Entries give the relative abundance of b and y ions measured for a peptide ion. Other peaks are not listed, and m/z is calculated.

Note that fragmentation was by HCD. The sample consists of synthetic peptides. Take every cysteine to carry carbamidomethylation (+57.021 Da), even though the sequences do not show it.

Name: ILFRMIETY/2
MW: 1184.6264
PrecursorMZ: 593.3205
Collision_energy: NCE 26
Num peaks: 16
182.081 599 y(1)
227.175 250 b(2)
283.129 669 y(2)
374.244 20 b(3)
387.738 20 b(6) 2+
412.171 60 y(3)
452.260 90 b(7) 2+
502.784 110 b(8) 2+
530.345 40 b(4)
661.385 90 b(5)
774.469 430 b(6)
812.397 60 y(6)
903.512 999 b(7)
959.466 649 y(7)
1004.560 529 b(8)
1072.550 140 y(8)

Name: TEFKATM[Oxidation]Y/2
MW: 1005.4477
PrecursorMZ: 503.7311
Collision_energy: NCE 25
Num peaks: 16
182.081 240 y(1)
231.098 799 b(2)
329.117 90 y(2)
378.166 40 b(3)
388.686 20 y(6) 2+
413.194 110 b(7) 2+
430.164 50 y(3)
453.207 10 y(7) 2+
501.201 50 y(4)
506.261 10 b(4)
577.298 60 b(5)
629.296 130 y(5)
678.346 70 b(6)
776.365 999 y(6)
825.381 140 b(7)
905.407 90 y(7)

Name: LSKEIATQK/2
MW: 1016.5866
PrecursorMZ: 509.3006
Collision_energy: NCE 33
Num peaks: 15
147.113 735 y(1)
201.123 218 b(2)
275.171 126 y(2)
329.218 80 b(3)
376.219 321 y(3)
409.243 643 y(7) 2+
447.256 413 y(4)
452.759 815 y(8) 2+
458.261 333 b(4)
560.340 425 y(5)
571.345 69 b(5)
642.382 80 b(6)
689.383 999 y(6)
817.478 390 y(7)
904.510 390 y(8)

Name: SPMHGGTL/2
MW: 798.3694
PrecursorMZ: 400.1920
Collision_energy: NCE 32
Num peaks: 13
132.102 999 y(1)
185.092 230 b(2)
233.150 190 y(2)
284.121 30 b(6) 2+
347.193 30 y(4)
356.676 200 y(7) 2+
453.191 160 b(4)
484.251 220 y(5)
510.213 90 b(5)
567.234 270 b(6)
615.292 190 y(6)
668.282 190 b(7)
712.345 120 y(7)

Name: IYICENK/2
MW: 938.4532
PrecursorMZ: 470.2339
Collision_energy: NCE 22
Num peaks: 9
261.156 30 y(2)
277.155 370 b(2)
332.160 40 y(5) 2+
390.198 20 y(3)
390.239 20 b(3)
413.692 50 y(6) 2+
550.229 210 y(4)
663.313 999 y(5)
826.376 390 y(6)

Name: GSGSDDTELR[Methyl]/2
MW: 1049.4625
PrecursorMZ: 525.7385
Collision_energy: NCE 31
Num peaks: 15
145.061 450 b(2)
189.135 220 y(1)
202.082 30 b(3)
289.114 100 b(4)
302.219 230 y(2)
381.685 20 y(6) 2+
425.201 30 y(7) 2+
431.261 340 y(3)
453.712 20 y(8) 2+
497.228 20 y(9) 2+
532.309 649 y(4)
647.336 739 y(5)
762.363 999 y(6)
849.395 490 y(7)
906.416 789 y(8)

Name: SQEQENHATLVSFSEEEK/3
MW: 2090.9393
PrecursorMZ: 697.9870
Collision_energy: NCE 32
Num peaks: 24
147.113 190 y(1)
216.098 719 b(2)
276.155 180 y(2)
345.140 80 b(3)
384.674 40 y(6) 2+
405.198 90 y(3)
427.175 60 b(7) 2+
473.199 40 b(4)
513.218 50 b(9) 2+
534.241 160 y(4)
621.273 370 y(5)
688.838 120 y(12) 2+
745.860 40 y(13) 2+
768.341 280 y(6)
855.373 999 y(7)
874.410 90 y(15) 2+
924.381 40 b(8)
938.932 440 y(16) 2+
954.441 450 y(8)
1025.428 130 b(9)
1067.526 190 y(9)
1138.512 120 b(10)
1168.573 250 y(10)
1239.610 160 y(11)

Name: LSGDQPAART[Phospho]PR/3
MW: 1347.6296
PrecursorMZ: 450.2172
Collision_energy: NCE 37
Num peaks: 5
175.119 300 y(1)
201.123 70 b(2)
272.172 999 y(2)
424.711 30 y(7) 2+
848.414 70 y(7)